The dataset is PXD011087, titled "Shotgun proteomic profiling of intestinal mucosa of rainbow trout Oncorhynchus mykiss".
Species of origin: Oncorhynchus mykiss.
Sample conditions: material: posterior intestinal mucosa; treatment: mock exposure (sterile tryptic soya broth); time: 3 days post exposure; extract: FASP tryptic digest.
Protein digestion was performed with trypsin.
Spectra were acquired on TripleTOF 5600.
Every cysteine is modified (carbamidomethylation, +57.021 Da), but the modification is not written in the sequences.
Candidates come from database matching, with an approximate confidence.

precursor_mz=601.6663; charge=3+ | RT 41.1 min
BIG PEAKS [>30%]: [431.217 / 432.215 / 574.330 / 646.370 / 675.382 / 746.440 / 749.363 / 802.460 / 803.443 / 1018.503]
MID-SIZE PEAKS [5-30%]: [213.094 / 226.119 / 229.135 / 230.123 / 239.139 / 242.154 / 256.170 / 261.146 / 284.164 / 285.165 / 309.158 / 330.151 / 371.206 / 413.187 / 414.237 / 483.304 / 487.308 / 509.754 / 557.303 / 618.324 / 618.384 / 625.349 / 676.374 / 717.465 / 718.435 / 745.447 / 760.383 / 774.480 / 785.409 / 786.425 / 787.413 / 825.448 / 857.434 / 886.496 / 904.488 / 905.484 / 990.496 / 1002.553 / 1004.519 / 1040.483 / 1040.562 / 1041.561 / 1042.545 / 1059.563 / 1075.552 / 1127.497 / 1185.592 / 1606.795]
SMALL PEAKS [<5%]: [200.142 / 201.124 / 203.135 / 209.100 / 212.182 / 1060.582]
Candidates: {"RQVVYVGPTQTSVNVR": "confident"}
PTMs: none
Calculated mass: 1801.9799 Da
Share of listed intensity explained: 36%
Bonds covered: 10 of 15
Neutral mass: 1801.977 Da
Order taken from the database: R1-Q2, V13-R16
Fragment annotation: b4(2+) 242.154 | b2 285.165 | y3-NH3 371.206 | b4 483.304 | y4 487.308 | y5-NH3 557.303 | y5 574.330 | b5 646.370 | y6 675.382 | b6 745.447 | y7-NH3 786.425 | b7 802.460 | y7 803.443 | y8 904.488 | y10-H2O 1040.562